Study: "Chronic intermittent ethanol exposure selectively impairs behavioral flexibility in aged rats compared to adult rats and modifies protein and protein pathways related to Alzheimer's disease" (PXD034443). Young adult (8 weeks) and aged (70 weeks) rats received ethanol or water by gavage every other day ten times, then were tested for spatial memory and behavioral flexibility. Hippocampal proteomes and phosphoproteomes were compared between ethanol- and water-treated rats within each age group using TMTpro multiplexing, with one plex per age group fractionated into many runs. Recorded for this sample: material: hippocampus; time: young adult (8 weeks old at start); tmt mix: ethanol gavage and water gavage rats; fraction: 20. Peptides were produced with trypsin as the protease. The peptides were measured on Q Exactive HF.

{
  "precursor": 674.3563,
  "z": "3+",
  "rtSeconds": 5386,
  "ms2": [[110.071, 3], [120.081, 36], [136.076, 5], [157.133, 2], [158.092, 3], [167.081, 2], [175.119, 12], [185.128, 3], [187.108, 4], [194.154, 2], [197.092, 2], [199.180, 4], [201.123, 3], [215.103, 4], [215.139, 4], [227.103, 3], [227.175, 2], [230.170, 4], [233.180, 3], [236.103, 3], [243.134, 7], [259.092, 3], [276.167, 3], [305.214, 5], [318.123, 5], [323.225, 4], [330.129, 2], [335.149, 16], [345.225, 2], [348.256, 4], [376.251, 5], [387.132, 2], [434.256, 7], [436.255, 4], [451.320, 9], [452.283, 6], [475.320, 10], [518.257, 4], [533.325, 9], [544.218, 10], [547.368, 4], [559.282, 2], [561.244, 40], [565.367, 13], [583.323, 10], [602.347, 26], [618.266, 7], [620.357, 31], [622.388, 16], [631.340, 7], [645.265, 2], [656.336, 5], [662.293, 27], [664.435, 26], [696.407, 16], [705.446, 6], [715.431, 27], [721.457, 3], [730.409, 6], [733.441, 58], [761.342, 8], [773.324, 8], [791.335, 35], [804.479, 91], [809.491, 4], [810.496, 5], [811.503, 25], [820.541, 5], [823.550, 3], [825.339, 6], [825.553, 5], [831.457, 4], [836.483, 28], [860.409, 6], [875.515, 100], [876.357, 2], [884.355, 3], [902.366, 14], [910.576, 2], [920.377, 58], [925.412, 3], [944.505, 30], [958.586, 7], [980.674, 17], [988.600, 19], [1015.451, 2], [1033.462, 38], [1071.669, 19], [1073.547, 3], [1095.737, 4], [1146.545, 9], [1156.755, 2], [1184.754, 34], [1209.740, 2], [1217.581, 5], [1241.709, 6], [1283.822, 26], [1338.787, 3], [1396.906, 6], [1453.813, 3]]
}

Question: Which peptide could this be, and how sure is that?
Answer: [TMTpro]-EVSLAALLEETPEC[Carbamidomethyl]R
Reliability: 99%

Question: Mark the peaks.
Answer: 157.133 [internal LA-CO]; 158.092 [y_1-NH3]; 175.119 [y_1]; 185.128 [internal LA]; 187.108 [internal VS]; 199.180 [internal LL-CO]; 201.123 [internal SL]; 215.139 [internal LE-CO]; 227.103 [internal PE]; 227.175 [internal LL]; 243.134 [internal LE]; 259.092 [internal EE]; 305.214 [tag ion]; 318.123 [y_2-NH3]; 335.149 [y_2]; 387.132 [internal PEC[Carbamidomethyl]]; 434.256 [b_1]; 533.325 [b_2]; 544.218 [y_4-NH3]; 561.244 [y_4]; 602.347 [b_3-H2O]; 620.357 [b_3]; 645.265 [y_5-NH3]; 662.293 [y_5]; 705.446 [a_4]; 715.431 [b_4-H2O]; 733.441 [b_4]; 773.324 [y_6-H2O]; 791.335 [y_6]; 804.479 [b_5]; 875.515 [b_6]; 902.366 [y_7-H2O]; 920.377 [y_7]; 988.600 [b_7]; 1015.451 [y_8-H2O]; 1033.462 [y_8]; 1146.545 [y_9]; 1217.581 [y_10]